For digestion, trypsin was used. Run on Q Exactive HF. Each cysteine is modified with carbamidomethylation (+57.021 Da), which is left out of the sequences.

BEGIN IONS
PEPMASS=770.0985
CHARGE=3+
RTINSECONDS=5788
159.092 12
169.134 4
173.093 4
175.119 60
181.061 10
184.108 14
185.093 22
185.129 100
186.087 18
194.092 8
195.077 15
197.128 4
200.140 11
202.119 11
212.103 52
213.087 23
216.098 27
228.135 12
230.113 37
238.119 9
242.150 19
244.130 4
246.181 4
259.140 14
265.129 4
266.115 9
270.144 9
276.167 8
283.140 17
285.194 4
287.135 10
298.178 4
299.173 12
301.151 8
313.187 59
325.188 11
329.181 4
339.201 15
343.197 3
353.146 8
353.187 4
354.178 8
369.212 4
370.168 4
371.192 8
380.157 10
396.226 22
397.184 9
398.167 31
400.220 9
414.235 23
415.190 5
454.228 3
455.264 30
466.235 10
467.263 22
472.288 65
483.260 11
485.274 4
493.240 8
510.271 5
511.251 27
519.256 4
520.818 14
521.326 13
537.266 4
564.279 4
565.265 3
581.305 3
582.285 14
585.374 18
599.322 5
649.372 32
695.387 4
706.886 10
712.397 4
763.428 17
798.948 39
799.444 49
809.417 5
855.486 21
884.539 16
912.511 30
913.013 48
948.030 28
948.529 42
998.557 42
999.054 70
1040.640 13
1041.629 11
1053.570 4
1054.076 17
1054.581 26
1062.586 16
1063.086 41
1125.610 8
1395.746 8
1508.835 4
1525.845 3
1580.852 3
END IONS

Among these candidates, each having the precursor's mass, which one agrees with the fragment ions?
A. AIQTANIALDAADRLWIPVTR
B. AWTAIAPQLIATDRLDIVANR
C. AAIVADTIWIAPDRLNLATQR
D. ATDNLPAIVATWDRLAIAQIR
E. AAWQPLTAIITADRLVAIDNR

Final answer: A, AIQTANIALDAADRLWIPVTR. Count of matched b and y ions: 23 for A, 3 for B, 3 for C, 2 for D and 3 for E.

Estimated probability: 0.99
Ions assigned: immonium W 159.092; internal-PV-CO 169.134; internal-TA 173.093; y1 175.119; b2 185.129; internal-AN 186.087; internal-PV 197.128; internal-QT-CO 202.119; internal-QT-H2O 212.103; y4-NH3²⁺ 228.135; internal-QT 230.113; internal-IQ 242.150; y2-NH3 259.140; y2 276.167; internal-QTA-H2O 283.140; a3 285.194; internal-TAN 287.135; internal-PVT 298.178; internal-ANI 299.173; internal-QTA 301.151; b3 313.187; internal-IQT-H2O 325.188; internal-IQT 343.197; internal-ALDA 371.192; b4-H2O 396.226; internal-TANI 400.220; b4 414.235; y4-NH3 455.264; b5-H2O 467.263; y4 472.288; b5 485.274; y8²⁺ 520.818; b6-H2O 581.305; b6-NH3 582.285; y5 585.374; b6 599.322; y11²⁺ 649.372; y12²⁺ 706.886; b7 712.397; y13²⁺ 763.428; y14²⁺ 798.948; y14²⁺+i 799.444; y15²⁺ 855.486; y7 884.539; y16²⁺ 912.511; y16²⁺+i 913.013; y17²⁺ 948.030; y17²⁺+i 948.529; y18²⁺ 998.557; y18²⁺+i 999.054; y8 1040.640; y19-H2O²⁺ 1053.570; y19-NH3²⁺ 1054.076; y19-NH3²⁺+i 1054.581; y19²⁺ 1062.586; y19²⁺+i 1063.086; y12-NH3 1395.746; y13-NH3 1508.835; y13 1525.845